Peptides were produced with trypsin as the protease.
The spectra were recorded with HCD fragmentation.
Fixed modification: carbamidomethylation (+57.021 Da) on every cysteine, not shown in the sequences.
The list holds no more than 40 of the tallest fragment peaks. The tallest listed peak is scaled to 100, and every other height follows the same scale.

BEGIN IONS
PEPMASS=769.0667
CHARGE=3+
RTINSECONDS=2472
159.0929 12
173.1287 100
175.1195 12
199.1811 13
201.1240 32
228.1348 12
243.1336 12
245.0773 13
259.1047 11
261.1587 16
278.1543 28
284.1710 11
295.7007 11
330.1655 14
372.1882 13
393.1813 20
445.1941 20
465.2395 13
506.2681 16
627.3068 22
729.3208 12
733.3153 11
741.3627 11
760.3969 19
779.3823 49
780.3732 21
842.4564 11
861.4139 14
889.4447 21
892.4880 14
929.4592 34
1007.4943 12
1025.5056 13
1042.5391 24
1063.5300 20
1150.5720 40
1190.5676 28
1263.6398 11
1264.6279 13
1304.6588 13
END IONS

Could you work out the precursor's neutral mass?
M = (m/z − 1.00728) × 3 = 2304.178 Da.

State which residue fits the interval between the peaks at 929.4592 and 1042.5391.
It works out to 113.0799, which fits leucine or isoleucine (L/I) (residue mass 113.0841).

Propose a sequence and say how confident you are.
SIDELKNELLSGNICLLDMK (99%)

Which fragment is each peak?
278.1543	y2
393.1813	y3
506.2681	y4
779.3823	y6
1063.5300	y9
1150.5720	y10
1263.6398	y11
201.1240	b2
445.1941	b4
929.4592	b8
1042.5391	b9
173.1287	a2
228.1348	internal-NI
243.1336	internal-EL
245.0773	internal-DE
259.1047	internal-SGN
372.1882	internal-KNE

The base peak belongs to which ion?
It is a2 at m/z 173.1287: the first 2 residues (SI), charge 1+, minus CO.